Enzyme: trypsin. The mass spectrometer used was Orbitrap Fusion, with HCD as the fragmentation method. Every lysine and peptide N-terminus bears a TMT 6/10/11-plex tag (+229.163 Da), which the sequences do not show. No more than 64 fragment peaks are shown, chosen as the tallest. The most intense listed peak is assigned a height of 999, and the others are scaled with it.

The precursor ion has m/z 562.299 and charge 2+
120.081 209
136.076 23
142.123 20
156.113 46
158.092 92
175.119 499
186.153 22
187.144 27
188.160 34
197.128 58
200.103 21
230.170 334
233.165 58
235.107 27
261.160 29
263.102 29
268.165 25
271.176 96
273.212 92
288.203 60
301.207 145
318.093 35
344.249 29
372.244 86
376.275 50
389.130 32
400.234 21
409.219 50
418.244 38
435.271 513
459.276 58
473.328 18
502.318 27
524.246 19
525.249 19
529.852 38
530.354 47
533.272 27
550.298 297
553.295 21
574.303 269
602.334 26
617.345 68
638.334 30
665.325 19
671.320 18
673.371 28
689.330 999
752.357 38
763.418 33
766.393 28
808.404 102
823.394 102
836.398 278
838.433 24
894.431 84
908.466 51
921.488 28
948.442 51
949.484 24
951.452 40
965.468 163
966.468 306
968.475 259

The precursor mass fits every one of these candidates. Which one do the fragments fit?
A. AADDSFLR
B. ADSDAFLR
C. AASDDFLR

C, that is, AASDDFLR.

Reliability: firm, 99%
Peak assignments: 120.08 is imm(F) | 158.09 is y1-NH3 | 175.12 is y1 | 230.17 is cleaved tag | 233.17 is internal-FL-CO | 235.11 is internal-DF-CO | 261.16 is internal-FL | 263.10 is internal-DF | 271.18 is y2-NH3 | 273.21 is a1 | 288.20 is y2 | 301.21 is b1 | 318.09 is internal-SDD | 344.25 is a2 | 372.24 is b2 | 389.13 is internal-ASDD | 418.24 is y3-NH3 | 435.27 is y3 | 459.28 is b3 | 533.27 is y4-NH3 | 550.30 is y4 | 553.30 is parent-H2O++ | 574.30 is b4 | 665.33 is y5 | 671.32 is b5-H2O | 689.33 is b5 | 752.36 is y6 | 808.40 is a6 | 823.39 is y7 | 836.40 is b6 | 921.49 is a7 | 949.48 is b7